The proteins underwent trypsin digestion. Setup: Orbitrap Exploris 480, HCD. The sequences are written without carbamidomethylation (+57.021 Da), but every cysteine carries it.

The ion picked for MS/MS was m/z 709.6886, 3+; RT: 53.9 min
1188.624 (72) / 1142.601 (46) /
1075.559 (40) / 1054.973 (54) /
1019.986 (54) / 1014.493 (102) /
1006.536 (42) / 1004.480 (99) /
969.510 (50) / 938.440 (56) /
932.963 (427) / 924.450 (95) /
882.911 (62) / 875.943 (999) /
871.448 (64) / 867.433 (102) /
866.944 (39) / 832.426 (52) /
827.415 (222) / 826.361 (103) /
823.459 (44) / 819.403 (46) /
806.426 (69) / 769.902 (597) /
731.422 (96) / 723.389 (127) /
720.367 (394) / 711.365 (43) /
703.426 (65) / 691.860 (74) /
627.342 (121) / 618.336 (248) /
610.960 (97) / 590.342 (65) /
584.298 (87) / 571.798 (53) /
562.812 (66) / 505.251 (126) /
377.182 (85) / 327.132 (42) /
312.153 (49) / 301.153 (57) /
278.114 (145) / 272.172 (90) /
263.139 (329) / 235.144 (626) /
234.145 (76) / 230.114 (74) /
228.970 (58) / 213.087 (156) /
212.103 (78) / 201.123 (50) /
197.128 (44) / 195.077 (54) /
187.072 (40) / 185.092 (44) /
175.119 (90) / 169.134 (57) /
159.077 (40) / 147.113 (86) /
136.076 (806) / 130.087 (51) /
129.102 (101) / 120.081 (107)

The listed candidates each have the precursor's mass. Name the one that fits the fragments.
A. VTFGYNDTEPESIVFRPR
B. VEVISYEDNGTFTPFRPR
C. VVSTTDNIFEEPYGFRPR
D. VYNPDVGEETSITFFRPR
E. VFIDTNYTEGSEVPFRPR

The answer is VYNPDVGEETSITFFRPR, option D.

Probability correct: 99%
Matched peaks: 120.081 imm F; 136.076 imm Y; 159.077 internal GE-CO; 175.119 y1; 185.092 internal PD-CO; 187.072 internal GE; 201.123 internal SI; 212.103 internal NP; 213.087 internal PD; 235.144 a2; 263.139 b2; 272.172 y2; 278.114 internal YN; 312.153 internal PDV; 327.132 internal NPD; 377.182 b3; 562.812 y9^2+; 584.298 y15^3+; 618.336 y10-H2O^2+; 627.342 y10^2+; 691.860 y11^2+; 711.365 y12-H2O^2+; 720.367 y12^2+; 769.902 y13^2+; 806.426 y6-NH3; 823.459 y6; 827.415 y14^2+; 866.944 y15-H2O^2+; 867.433 y15-NH3^2+; 875.943 y15^2+; 924.450 y16-NH3^2+; 932.963 y16^2+; 1014.493 y17^2+